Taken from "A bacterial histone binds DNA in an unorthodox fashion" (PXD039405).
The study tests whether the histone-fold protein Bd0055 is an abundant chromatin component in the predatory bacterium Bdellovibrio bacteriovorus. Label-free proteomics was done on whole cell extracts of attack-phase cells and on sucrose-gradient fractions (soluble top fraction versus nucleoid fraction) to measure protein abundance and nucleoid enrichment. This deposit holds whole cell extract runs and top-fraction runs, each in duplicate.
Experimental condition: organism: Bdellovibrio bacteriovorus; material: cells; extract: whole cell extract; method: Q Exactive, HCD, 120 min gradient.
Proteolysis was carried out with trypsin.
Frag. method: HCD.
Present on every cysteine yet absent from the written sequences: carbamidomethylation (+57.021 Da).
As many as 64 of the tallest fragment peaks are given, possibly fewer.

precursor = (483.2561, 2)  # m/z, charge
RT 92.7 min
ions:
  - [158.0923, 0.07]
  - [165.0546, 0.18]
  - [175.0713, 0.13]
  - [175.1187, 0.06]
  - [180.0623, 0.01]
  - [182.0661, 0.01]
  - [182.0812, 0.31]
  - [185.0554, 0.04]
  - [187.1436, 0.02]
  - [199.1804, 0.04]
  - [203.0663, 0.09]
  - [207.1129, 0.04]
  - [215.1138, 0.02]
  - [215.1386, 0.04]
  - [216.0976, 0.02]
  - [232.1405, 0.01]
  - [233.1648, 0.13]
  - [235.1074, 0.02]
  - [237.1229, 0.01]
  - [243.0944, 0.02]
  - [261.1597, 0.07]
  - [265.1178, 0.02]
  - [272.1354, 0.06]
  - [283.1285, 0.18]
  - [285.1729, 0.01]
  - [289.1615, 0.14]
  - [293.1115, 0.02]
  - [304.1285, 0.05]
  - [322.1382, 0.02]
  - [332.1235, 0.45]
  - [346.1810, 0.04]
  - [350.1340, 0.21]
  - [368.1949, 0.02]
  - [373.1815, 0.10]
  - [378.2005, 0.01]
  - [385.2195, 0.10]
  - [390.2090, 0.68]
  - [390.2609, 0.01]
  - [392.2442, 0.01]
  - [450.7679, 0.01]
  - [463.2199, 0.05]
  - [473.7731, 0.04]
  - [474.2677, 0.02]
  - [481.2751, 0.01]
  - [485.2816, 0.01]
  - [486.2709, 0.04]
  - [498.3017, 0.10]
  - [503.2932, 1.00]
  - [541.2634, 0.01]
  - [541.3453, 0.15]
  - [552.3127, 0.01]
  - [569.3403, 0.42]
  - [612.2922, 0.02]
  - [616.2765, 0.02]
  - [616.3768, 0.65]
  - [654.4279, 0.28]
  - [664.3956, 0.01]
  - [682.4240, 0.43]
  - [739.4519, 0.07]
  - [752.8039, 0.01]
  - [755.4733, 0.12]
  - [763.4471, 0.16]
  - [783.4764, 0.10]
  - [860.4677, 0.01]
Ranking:
1) DSFLITGGR, 99%
Modified residues: none | Elemental formula: C42H68N12O14 | Theoretical neutral mass: 964.4978 Da | Share of listed intensity explained: 60% | Cleavages seen: 7 of 8 | Stretches of unproven order: D1-S2
Fragment ions: 158.0923 y1-NH3 | 175.0713 a2 | 175.1187 y1 | 185.0554 b2-H2O | 187.1436 int(IT-CO) | 203.0663 b2 | 207.1129 int(SF-CO) | 215.1138 y2-NH3 | 215.1386 int(IT) | 216.0976 int(TGG) | 232.1405 y2 | 233.1648 int(FL-CO) | 235.1074 int(SF) | 261.1597 int(FL) | 272.1354 y3-NH3 | 289.1615 y3 | 322.1382 a3 | 332.1235 b3-H2O | 350.1340 b3 | 373.1815 y4-NH3 | 390.2090 y4 | 463.2199 b4 | 485.2816 y5-H2O | 486.2709 y5-NH3 | 503.2932 y5 | 616.3768 y6 | 763.4471 y7